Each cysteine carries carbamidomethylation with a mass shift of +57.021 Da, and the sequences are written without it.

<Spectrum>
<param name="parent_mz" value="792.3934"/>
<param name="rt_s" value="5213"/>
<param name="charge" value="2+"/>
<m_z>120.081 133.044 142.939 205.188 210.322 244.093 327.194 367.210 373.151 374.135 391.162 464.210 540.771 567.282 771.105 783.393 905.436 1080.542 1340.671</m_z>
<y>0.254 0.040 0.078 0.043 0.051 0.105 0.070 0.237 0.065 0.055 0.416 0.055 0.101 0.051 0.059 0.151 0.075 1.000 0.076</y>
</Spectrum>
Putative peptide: ENFLFLTPDCKSL
Assignment confidence: likely
Other contenders: nothing close
Measured neutral mass: 1582.772 Da
Marked peaks: y9 (1080.54); b3 (391.16); imm. F (120.08); parent-H2O^2+ (783.39); b2 (244.09); y9^2+ (540.77); b3-H2O (373.15); b3-NH3 (374.14); imm. C(cam) (133.04)

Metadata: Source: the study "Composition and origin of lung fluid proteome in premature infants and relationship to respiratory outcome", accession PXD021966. The specimen is from Homo sapiens. Sample details: material: tracheal aspirate; clinical group: intubated premature infant with lung injury. Proteins were subjected to digestion with trypsin. Instrument and fragmentation method: Q Exactive, HCD.